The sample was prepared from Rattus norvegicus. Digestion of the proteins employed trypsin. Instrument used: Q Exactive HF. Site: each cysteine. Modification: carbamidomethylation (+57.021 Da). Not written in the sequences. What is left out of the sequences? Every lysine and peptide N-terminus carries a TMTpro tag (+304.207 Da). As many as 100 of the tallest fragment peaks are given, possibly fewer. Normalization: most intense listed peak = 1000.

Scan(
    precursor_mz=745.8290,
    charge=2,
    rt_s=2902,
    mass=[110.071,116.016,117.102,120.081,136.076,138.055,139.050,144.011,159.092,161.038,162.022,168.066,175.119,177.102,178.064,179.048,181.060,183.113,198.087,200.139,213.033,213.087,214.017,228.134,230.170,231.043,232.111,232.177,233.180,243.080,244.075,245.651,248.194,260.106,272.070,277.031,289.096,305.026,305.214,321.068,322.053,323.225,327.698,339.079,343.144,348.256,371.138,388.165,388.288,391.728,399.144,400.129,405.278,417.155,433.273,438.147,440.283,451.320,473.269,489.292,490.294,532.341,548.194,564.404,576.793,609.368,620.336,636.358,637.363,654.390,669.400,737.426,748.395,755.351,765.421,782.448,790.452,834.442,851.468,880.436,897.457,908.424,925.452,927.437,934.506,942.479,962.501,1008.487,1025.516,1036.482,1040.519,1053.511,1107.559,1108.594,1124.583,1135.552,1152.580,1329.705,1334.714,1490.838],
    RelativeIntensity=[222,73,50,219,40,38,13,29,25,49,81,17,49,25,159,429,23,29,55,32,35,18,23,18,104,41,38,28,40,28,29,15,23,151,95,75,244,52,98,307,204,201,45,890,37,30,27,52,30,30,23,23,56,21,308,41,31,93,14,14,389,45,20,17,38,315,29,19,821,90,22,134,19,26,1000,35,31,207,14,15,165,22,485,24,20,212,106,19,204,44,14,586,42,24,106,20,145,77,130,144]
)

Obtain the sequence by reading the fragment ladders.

Neutral mass 1489.643 Da (precursor m/z 745.8290, 2+).

Series: y; read from: C-terminus; start: water plus a proton (19.018):
y1 179.048: +160.030 = C(+57.02)
y2 339.079: +160.031 = C(+57.02)
y3 438.147: +99.068 = V
Last y ion to MH+: 1052.50 = a gap of unknown composition

b ladder, read from the N-terminal end, beginning with a proton (1.007):
b1 433.273: +432.266 = Q with the terminal +304.21
b2 490.294: +57.021 = G
b3 637.363: +147.069 = F
b4 765.421: +128.058 = Q
b5 925.452: +160.031 = C(+57.02)
b6 1053.511: +128.059 = Q
b7 1152.580: +99.069 = V
How far from the last b ion to MH+ minus water? 320.06 = tentatively C(+57.02) + C(+57.02)

Peptide: QGFQCQVCC | calculated mass: 1489.644 Da.

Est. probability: 99%
Marked peaks: 179.048 = y1 +C; 339.079 = y2 +C; 438.147 = y3 +V; 433.273 = b1 +Q; 490.294 = b2 +G; 637.363 = b3 +F; 765.421 = b4 +Q; 925.452 = b5 +C; 1053.511 = b6 +Q; 1152.580 = b7 +V; 161.038 = y1-18; 321.068 = y2-18; 548.194 = y4-18; 473.269 = b2-17; 620.336 = b3-17; 748.395 = b4-17; 908.424 = b5-17; 1036.482 = b6-17; 1135.552 = b7-17; 405.278 = a1; 609.368 = a3; 737.426 = a4; 897.457 = a5; 1025.516 = a6; 1124.583 = a7; 200.139 = int(QV-28); 228.134 = int(QV); 232.111 = int(VC-28); 260.106 = int(VC); 289.096 = int(QC); 388.165 = int(CQV); 417.155 = int(QCQ); 120.081 = immonium F; 305.214 = intact tag